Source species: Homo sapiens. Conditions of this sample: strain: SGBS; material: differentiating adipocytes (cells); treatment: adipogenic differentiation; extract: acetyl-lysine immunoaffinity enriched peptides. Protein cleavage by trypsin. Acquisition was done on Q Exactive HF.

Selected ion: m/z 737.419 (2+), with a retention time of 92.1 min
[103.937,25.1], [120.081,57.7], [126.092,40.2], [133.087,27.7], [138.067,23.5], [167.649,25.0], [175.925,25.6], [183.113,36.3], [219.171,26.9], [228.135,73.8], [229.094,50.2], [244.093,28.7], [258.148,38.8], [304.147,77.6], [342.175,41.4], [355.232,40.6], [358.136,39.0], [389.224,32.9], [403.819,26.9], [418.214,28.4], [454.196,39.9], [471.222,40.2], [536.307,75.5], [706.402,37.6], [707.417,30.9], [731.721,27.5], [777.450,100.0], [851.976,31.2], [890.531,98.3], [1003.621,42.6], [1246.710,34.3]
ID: LNNELLAK(ac)FLEK, near certain
Elemental formula: C68H112N16O20 | Intensity explained: 69% | Bond coverage: 7 of 11 | Protein's organism: Bos taurus | Measured neutral mass: 1472.823 Da | Residues the ladder does not order: L1-N2, F9-K12
Annotation: 120.081 (immonium F); 126.092 (immonium K(ac)-NH3); 228.135 (b2); 229.094 (internal NN); 244.093 (internal NE); 258.148 (y2-H2O); 342.175 (b3); 355.232 (internal LAK(ac)); 358.136 (internal NNE); 389.224 (y6++); 454.196 (b4-NH3); 471.222 (b4); 536.307 (y4); 706.402 (y5); 777.450 (y6); 890.531 (y7); 1003.621 (y8); 1246.710 (y10)